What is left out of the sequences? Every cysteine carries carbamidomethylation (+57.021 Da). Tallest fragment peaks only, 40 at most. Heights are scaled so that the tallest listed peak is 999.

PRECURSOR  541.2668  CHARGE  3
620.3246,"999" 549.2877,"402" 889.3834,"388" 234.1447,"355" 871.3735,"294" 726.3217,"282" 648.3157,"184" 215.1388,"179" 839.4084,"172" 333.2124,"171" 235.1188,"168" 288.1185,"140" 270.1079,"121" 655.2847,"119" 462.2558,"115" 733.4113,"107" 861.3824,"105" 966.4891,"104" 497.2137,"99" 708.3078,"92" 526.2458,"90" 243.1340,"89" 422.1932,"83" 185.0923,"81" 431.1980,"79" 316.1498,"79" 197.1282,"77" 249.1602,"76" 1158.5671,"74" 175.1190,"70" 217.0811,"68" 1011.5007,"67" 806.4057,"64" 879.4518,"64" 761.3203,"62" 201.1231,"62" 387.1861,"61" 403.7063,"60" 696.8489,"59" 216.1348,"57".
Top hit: GATPHFDYIASEVSK
Match probability: 99%
Modifications: none
Theoretical neutral mass: 1620.7784 Da
Bond coverage: 11 of 14
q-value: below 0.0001
Protein match: 6,7-dimethyl-8-ribityllumazine synthase (ribH, O66529)
Residues: 84-98
Precursor neutral mass: 1620.779 Da
Peak labels: 234.1447 y2 | 333.2124 y3 | 462.2558 y4 | 549.2877 y5 | 620.3246 y6 | 733.4113 y7 | 1011.5007 y9 | 1158.5671 y10 | 648.3157 y11 2+ | 696.8489 y12 2+ | 726.3217 b7 | 889.3834 b8 | 216.1348 y2-H2O | 879.4518 y8-NH3 | 708.3078 b7-H2O | 871.3735 b8-H2O | 217.0811 internal SE | 235.1188 internal PH | 270.1079 internal ASE-H2O | 288.1185 internal ASE | 316.1498 internal SEV | 387.1861 internal ASEV | 497.2137 internal PHFD

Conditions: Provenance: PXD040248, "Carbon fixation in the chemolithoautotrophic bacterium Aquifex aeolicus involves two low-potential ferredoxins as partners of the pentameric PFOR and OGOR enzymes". Species: Aquifex aeolicus. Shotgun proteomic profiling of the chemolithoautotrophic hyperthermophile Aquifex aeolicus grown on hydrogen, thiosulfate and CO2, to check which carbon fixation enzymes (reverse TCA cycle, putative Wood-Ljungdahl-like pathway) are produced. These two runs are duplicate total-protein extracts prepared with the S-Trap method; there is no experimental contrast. Conditions of this sample: strain: VF5; material: cells; medium: SME mineral medium with thiosulfate under H2/CO2; time: late exponential phase; extract: total protein extract (5% SDS), S-Trap digestion. Proteolytic enzyme: trypsin. Instrument: Q Exactive, HCD.